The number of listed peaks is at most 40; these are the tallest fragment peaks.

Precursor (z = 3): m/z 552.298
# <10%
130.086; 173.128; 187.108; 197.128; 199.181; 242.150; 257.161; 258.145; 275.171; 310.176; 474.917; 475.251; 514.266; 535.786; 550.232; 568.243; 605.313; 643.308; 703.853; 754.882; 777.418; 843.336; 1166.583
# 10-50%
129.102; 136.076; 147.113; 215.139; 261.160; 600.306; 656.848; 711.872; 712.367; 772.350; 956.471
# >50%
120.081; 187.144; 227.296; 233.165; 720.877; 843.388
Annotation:
  147.113 y(1)
  275.171 y(2)
  535.786 y(8)(2+)
  600.306 y(9)(2+)
  656.848 y(10)(2+)
  720.877 y(11)(2+)
  777.418 y(12)(2+)
  215.139 b(2)
  129.102 y(1)-H2O
  130.086 y(1)-NH3
  257.161 y(2)-H2O
  258.145 y(2)-NH3
  711.872 y(11)-H2O(2+)
  712.367 y(11)-NH3(2+)
  197.128 b(2)-H2O
  187.144 a(2)
  242.150 int. LQ
  120.081 imm(F)
  136.076 imm(Y)
Possible identities: {"TLQLEYRFETVQK": 0.99}
Modifications: none
Explained intensity: 49%
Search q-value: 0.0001

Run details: organism=Homo sapiens. The protease here was trypsin. Precursors were fragmented using HCD; instrument: Orbitrap Exploris 480.